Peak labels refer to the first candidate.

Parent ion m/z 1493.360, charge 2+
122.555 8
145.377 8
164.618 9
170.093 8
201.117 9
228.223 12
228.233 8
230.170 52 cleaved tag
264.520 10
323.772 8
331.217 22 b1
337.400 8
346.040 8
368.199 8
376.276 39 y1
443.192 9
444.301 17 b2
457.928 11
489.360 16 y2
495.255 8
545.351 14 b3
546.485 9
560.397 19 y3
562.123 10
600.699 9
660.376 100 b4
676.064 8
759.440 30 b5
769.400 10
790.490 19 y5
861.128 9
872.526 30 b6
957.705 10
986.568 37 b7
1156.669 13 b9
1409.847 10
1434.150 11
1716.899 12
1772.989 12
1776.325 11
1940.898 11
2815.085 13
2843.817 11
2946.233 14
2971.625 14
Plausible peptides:
1) [TMT6plex]-TITDVINIGIGGSDLGPLMVTEALK[TMT6plex] - 0.99
Mods: a TMT 6/10/11-plex tag on the N-terminus and a TMT 6/10/11-plex tag on K25
Backbone bonds with an ion: 12 of 24
Protein: Glucose-6-phosphate isomerase (GPI, Q9N1E2)
Protein positions: 148-172
Protein's organism: Oryctolagus cuniculus
Neutral mass: 2984.705 Da
Order taken from the database: I8-G9, I10-V20, T21-E22

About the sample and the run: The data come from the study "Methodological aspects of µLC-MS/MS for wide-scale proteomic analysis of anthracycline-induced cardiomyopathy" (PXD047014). The material is from Oryctolagus cuniculus. LV myocardium lysed in SDC/urea, TCEP/MMTS, acetone precipitation, Lys-C/trypsin digestion, TMT 10-plex labelling and pooling, high-pH reversed-phase fractionation, microflow (HALO C18, 1 mm) or nanoflow LC on Q Exactive Plus, positive mode MS2. Digested with trypsin. The fragments were produced by HCD.